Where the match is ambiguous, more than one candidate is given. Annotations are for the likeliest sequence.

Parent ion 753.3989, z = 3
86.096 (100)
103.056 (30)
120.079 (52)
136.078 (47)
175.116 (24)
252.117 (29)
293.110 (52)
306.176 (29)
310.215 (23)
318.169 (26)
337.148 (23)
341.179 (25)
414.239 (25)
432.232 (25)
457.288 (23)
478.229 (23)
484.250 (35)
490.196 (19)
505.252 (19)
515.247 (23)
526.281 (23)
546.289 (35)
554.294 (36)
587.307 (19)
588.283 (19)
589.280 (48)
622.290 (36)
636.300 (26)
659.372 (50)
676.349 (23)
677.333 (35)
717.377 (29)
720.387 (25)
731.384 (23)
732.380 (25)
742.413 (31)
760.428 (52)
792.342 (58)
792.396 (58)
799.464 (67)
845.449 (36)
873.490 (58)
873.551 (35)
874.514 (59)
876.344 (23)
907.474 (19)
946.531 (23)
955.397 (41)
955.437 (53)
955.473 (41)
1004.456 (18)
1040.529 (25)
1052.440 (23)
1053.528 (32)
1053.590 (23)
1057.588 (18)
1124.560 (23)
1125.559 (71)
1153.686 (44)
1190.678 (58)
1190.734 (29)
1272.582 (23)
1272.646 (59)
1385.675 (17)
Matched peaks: 546.289 y5, 659.372 y6 +L, 760.428 y7 +T, 873.490 y8 +L, 1190.678 y11 +GFI, 677.333 b6, 955.437 b8 +DY, 1272.582 b11 +IGF, 1385.675 b12 +I, 414.239 y4-18, 742.413 y7-18, 588.283 b5-18, 589.280 b5-17, 86.096 imm. L/I, 120.079 imm. F, 136.078 imm. Y
Proposed peptide: RSQAYADYIGFILTLNEGVK
Confidence: probable
Could also be: none in contention
PTMs: none; Error: +0.3 ppm; Share of listed intensity explained: 32%; Backbone bonds with an ion: 8 of 19; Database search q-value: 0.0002; From protein: Serine/threonine-protein phosphatase 2A activator (PTPA, Q15257); Residues: 41-60; Taxon: Homo sapiens; Neutral mass: 2257.175 Da

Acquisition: Sample species: Homo sapiens. The peptides result from digestion with trypsin. The mass spectrometer was TripleTOF 5600.